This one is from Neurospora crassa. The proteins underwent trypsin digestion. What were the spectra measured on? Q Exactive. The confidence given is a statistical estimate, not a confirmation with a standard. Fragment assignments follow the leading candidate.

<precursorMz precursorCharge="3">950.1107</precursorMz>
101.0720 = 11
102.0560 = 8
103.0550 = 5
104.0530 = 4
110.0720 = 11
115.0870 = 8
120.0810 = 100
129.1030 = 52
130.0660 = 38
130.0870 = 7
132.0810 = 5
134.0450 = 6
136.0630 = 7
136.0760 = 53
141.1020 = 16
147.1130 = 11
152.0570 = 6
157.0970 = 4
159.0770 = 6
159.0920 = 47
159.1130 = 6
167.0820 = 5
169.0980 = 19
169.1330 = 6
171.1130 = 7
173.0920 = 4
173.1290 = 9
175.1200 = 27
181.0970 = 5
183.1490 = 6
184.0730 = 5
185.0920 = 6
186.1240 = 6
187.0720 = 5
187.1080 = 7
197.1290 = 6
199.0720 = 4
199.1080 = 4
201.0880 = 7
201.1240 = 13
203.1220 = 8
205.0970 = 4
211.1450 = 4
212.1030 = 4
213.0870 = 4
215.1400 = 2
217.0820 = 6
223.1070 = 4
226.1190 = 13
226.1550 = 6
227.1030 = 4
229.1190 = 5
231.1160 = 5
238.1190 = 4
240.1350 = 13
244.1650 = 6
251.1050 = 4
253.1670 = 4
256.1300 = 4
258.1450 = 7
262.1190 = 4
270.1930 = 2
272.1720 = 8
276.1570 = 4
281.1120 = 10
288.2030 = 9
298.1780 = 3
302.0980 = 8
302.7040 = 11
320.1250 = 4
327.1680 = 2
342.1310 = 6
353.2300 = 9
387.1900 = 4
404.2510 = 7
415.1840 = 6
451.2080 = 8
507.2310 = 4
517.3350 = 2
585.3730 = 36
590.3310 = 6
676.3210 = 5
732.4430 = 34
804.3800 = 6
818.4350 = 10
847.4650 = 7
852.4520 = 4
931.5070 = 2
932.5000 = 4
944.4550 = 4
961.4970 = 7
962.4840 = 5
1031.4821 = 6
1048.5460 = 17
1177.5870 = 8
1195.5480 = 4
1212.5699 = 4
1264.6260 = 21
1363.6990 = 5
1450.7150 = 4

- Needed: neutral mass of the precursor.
  2847.310 Da, which is the difference m/z − 1.00728 multiplied by 3.

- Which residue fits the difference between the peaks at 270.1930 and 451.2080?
  Delta = 181.0150; match: threonine (T) with phosphorylation (residue mass 181.0140).

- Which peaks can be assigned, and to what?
  120.08 → F immonium
136.08 → Y immonium
159.09 → W immonium
585.37 → y5
732.44 → y6
175.12 → y1
1264.63 → y11
169.10 → int(SV-H2O)
1048.55 → y9
201.12 → int(SL)
226.12 → int(PQ)
101.07 → Q immonium
353.23 → b3-H3PO4
173.13 → int(SL-CO)
288.20 → y2
1177.59 → y10
102.06 → E immonium
451.21 → b3
847.47 → y7
187.11 → int(SV)
185.09 → int(PS)
217.08 → int(SE)
804.38 → b6
159.11 → int(SV-CO)
159.08 → int(AS)
167.08 → int(PS-H2O)
676.32 → b5
1363.70 → y12
1450.72 → y13
199.07 → int(SE-H2O)
251.11 → int(SY)
157.10 → int(PS-CO)
253.17 → b2-NH3
223.11 → int(SY-CO)
298.18 → int(PSL)
270.19 → b2

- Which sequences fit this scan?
  IRT[Phospho]PQQASSYWSVSESNDFPSLLR
Chance of being right: 99%

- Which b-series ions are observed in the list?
  b2, b3, b5 and b6.

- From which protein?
  SANT domain-containing protein (NCU10346, V5IN25), residues 1576 to 1599.